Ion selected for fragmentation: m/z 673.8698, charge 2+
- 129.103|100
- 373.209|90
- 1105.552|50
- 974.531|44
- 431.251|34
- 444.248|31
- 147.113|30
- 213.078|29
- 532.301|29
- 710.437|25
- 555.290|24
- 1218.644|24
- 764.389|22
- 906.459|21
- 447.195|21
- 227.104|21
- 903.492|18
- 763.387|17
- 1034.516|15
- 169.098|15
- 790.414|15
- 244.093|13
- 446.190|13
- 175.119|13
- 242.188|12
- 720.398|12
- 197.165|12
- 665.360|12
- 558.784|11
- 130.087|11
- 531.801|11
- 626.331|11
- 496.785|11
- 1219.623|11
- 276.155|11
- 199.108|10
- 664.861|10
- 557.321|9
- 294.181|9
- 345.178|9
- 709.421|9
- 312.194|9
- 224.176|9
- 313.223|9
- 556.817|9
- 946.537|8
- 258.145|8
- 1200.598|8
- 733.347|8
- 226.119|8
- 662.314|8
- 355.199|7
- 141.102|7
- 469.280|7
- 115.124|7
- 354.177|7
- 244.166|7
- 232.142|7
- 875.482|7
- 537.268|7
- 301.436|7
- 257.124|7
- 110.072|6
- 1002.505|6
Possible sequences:
1. KLAQGEYIAPEK - 99%
Modified residues: none
Formula: C61H99N15O19
Mass error: +0.7 ppm
Intensity explained: 58%
Backbone bonds with an ion: 10 of 11
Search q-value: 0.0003
Precursor neutral mass: 1345.725 Da
Residues the ladder does not order: G5-E6
Matched peaks: {"y1-H2O": 129.103, "y1-NH3": 130.087, "int. AP-CO": 141.102, "y1": 147.113, "int. AP": 169.098, "int. PE-CO": 199.108, "b2-H2O": 224.176, "int. PE": 227.104, "b2": 242.188, "int. AQG": 257.124, "y2-H2O": 258.145, "y2": 276.155, "b3": 313.223, "y3-H2O": 355.199, "y3": 373.209, "y4": 444.248, "y5": 557.321, "precursor-H2O++": 664.861, "precursor-NH3++": 665.360, "y6": 720.398, "b7": 790.414, "b8": 903.492, "y8": 906.459, "a9": 946.537, "b9": 974.531, "y9": 1034.516, "y10": 1105.552, "y11": 1218.644}

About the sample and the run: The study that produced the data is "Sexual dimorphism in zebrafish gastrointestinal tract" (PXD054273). Organism(s): Danio rerio. Recorded for this sample: material: gastrointestinal tract. Proteolysis was carried out with trypsin. The spectra come from Q Exactive HF, and fragmentation was by HCD.